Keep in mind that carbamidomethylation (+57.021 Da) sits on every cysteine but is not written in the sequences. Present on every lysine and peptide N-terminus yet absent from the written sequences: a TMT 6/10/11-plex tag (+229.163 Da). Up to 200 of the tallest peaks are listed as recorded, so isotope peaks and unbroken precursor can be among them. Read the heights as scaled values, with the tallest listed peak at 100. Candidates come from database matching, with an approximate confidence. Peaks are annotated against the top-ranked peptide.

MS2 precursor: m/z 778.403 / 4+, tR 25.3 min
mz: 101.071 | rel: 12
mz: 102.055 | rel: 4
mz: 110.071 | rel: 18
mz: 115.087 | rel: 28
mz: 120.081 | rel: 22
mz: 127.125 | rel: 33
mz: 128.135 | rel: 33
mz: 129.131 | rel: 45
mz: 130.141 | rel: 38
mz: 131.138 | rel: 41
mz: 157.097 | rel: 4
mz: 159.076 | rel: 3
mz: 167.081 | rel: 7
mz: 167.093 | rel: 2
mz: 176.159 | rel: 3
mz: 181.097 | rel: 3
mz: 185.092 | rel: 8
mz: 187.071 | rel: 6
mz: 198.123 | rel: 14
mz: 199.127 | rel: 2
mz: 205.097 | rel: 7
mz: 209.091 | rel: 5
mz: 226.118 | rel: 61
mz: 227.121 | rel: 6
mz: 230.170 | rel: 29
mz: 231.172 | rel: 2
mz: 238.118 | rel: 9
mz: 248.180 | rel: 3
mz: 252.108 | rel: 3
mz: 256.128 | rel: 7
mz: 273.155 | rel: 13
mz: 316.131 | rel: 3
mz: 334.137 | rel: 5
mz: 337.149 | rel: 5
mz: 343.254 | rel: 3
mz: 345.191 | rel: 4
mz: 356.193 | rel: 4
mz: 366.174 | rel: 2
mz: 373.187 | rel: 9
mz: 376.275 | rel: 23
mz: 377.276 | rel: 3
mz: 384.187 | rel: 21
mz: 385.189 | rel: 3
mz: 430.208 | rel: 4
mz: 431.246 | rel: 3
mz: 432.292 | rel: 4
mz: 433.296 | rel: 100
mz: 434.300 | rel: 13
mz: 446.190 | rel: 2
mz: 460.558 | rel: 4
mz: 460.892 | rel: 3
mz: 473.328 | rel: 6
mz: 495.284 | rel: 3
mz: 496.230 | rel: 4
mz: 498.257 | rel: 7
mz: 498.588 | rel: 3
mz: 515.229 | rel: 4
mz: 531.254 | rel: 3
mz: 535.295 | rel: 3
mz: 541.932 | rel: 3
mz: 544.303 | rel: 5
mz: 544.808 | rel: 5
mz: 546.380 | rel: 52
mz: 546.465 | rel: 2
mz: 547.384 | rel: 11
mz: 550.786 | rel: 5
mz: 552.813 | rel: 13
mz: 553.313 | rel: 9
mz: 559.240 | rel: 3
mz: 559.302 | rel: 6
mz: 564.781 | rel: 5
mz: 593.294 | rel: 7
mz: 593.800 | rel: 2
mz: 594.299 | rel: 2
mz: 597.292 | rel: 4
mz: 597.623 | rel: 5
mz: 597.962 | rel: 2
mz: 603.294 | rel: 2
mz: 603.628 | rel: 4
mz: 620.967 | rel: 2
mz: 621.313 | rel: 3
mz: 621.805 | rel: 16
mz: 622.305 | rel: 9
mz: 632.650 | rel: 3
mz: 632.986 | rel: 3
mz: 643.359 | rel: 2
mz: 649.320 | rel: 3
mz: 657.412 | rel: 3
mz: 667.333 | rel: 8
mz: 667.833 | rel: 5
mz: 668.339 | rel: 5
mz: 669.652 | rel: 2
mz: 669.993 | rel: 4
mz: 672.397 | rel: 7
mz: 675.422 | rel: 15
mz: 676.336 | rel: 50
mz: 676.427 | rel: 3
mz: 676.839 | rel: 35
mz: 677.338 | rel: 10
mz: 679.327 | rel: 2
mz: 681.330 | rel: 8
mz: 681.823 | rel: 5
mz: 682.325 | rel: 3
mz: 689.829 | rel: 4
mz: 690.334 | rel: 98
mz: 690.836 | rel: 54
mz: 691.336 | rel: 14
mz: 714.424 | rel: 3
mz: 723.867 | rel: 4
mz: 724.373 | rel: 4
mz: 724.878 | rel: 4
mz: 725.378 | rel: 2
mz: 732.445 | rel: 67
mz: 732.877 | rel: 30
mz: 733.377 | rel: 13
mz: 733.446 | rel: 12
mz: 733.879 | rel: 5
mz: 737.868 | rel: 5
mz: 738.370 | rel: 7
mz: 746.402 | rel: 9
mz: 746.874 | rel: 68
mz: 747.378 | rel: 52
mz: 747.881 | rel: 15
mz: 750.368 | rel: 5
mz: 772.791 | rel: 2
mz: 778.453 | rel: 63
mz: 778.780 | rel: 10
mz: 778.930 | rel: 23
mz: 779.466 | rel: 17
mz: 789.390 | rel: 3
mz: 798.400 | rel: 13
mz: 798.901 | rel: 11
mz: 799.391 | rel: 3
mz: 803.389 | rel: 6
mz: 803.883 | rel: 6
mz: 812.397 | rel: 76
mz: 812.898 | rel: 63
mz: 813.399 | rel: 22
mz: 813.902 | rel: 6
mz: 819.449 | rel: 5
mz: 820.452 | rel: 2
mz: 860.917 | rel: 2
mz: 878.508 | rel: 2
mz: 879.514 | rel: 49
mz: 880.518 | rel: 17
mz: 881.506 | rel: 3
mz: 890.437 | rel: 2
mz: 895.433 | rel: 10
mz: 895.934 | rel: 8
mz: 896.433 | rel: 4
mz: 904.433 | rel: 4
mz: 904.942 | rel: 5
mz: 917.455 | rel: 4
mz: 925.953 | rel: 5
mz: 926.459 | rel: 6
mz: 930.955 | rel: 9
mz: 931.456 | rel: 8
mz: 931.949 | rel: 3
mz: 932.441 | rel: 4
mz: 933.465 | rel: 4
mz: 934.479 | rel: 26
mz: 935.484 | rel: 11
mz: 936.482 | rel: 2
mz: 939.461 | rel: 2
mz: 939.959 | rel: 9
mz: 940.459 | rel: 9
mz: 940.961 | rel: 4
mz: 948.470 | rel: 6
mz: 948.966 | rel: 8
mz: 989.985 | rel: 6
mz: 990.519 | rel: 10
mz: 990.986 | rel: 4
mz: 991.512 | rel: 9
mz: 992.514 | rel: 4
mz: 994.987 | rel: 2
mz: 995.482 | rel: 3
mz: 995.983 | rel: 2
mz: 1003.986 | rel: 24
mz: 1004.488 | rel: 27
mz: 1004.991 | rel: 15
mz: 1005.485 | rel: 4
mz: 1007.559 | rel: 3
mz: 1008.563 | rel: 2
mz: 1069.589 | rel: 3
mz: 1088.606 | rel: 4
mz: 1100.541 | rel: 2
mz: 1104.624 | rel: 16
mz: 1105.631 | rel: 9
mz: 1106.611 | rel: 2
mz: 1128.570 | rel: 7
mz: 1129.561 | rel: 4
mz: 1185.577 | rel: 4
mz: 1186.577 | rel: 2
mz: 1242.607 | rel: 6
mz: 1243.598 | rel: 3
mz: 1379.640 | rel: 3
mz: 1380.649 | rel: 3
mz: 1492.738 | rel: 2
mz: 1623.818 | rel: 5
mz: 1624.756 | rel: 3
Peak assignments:
y2 433.30
b11²⁺ 690.33
b13²⁺ 812.40
b12²⁺ 746.87
y5 732.45
b13²⁺ 13C 812.90
QP internal 226.12
b11²⁺ 13C 690.84
y3 546.38
b12²⁺ 13C 747.38
y6 879.51
reporter 129.13
reporter 131.14
reporter 130.14
reporter 127.13
reporter 128.14
whole tag 230.17
b17²⁺ 13C 1004.49
b6 934.48
b17²⁺ 1003.99
y1 376.28
b13²⁺ 13C2 813.40
imm. F 120.08
PSAQ internal 384.19
imm. H 110.07
y6 13C 880.52
b10²⁺ 621.81
y8 1104.62
y4 675.42
b17²⁺ 13C2 1004.99
b12²⁺ 13C2 747.88
QP-CO internal 198.12
b11²⁺ 13C2 691.34
y2 13C 434.30
y8²⁺ 552.81
imm. Q 101.07
y5 13C 733.45
b6 13C 935.48
y3 13C 547.38
b15-H2O²⁺ 895.43
b16²⁺ 13C 940.46
PQF internal 373.19
y8 13C 1105.63
b10²⁺ 13C 622.31
y8²⁺ 13C 553.31
b16-H2O²⁺ 930.96
PSA-H2O internal 238.12
b16²⁺ 939.96
b15-H2O²⁺ 13C 895.93
b11-H2O²⁺ 681.33
PS internal 185.09
b16-H2O²⁺ 13C 931.46
b12-NH3²⁺ 738.37
b8 1128.57
PSA internal 256.13
FG internal 205.10
b9²⁺ 593.29
b12³⁺ 498.26
PS-H2O internal 167.08
b13-H2O²⁺ 803.39
b10 1242.61
b13²⁺ 13C3 813.90
GE internal 187.07
b3 559.30
QP internal 13C 227.12
b5 819.45
y8-NH3²⁺ 13C 544.81
FGE internal 334.14
b12-H2O²⁺ 737.87
b15²⁺ 13C 904.94
b8²⁺ 564.78
y8-NH3²⁺ 544.30
PS-CO internal 157.10
b15²⁺ 904.43
b15-H2O²⁺ 13C2 896.43
b17²⁺ 13C3 1005.49
PQFG internal 430.21
b15³⁺ 13C 603.63
b11³⁺ 460.56
b16²⁺ 13C2 940.96
b9 1185.58
b6-NH3 917.46
NQL internal 356.19
imm. E 102.06
y5-H2O 714.42
GHG internal 252.11
PSAQ internal 13C 385.19
y7-H2O²⁺ 495.28
b12³⁺ 13C 498.59
b11³⁺ 13C 460.89
y4-H2O 657.41
b17-H2O²⁺ 13C 995.48
b2 431.25
y7 1007.56
y1 13C 377.28
b13³⁺ 541.93
y4 13C 676.43
SA internal 159.08
MPS internal 316.13
b9²⁺ 13C2 594.30
y10-H2O²⁺ 643.36
whole tag 13C 231.17
QP-CO internal 13C 199.13
b12 1492.74
b14²⁺ 860.92
y7 13C 1008.56
b6 13C2 936.48
b15³⁺ 603.29
b17³⁺ 669.65
b9²⁺ 13C 593.80
b5 13C 820.45
b9 13C 1186.58
b17-H2O²⁺ 994.99
b17-H2O²⁺ 13C2 995.98
Interpretation: SNQLFN[+0.9840]GHGGHLMPSAQPQFGELGK
Probability correct: 0.98
Formula: C132[13C]8H214N36[15N]2O40S | Calculated mass: 3109.5809 Da | Explained intensity: 74% | Bonds covered: 21 of 24 | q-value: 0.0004 | Neutral mass: 3109.583 Da | Residues the ladder does not order: S1-N2, L4-F5, G7-H8

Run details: The biological source of the sample is Gallus gallus. The study examines how reticuloendotheliosis virus infection changes the proteome of the chicken bursa of Fabricius over time. Uninfected control chickens were compared with chickens 7, 14, 21 and 28 days after intraperitoneal infection, three chickens per group, using TMT labelling with all groups pooled in each multiplexed set. For digestion, trypsin was used. Fragment spectra were generated by HCD and measured on Q Exactive Plus.